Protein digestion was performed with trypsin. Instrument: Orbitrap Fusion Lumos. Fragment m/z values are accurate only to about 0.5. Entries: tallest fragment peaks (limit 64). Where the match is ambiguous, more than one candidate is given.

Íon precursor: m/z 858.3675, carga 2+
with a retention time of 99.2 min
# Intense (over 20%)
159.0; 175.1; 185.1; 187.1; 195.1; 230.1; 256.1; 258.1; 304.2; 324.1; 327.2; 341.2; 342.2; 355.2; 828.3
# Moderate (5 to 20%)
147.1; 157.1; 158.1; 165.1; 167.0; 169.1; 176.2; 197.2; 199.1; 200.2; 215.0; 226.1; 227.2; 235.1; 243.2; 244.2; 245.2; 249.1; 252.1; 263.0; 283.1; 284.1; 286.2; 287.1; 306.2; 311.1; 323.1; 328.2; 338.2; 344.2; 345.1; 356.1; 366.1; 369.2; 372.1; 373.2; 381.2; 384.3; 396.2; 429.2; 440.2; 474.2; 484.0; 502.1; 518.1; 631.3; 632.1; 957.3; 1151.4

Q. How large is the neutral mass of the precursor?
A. 1714.720 Da, obtained as 2 × (m/z − 1.00728).

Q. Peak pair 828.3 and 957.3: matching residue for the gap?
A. The spacing comes out at 129.0. That corresponds to glutamate (E), residue mass 129.0.

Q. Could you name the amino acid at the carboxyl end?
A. Arginine (R).

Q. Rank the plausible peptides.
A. AWFC[Carbamidomethyl]GHEFYVDER
Posterior probability: 99%

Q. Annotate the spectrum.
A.
m/z 157.1: y1-H2O
m/z 158.1: y1-NH3
m/z 159.0: immonium W
m/z 175.1: y1
m/z 230.1: a2
m/z 258.1: b2
m/z 286.2: y2-H2O
m/z 287.1: y2-NH3
m/z 304.2: y2
m/z 518.1: y4
m/z 828.3: y6
m/z 957.3: y7
m/z 1151.4: y9

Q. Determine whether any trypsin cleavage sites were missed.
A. None were missed.

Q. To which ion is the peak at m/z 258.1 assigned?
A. m/z 258.1 is b2: the first 2 residues (AW), charge 1+.

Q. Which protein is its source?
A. Ribosomal protein uL3 glutamine methyltransferase (prmB, P39199), residues 97 to 109.

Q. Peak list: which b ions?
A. b2.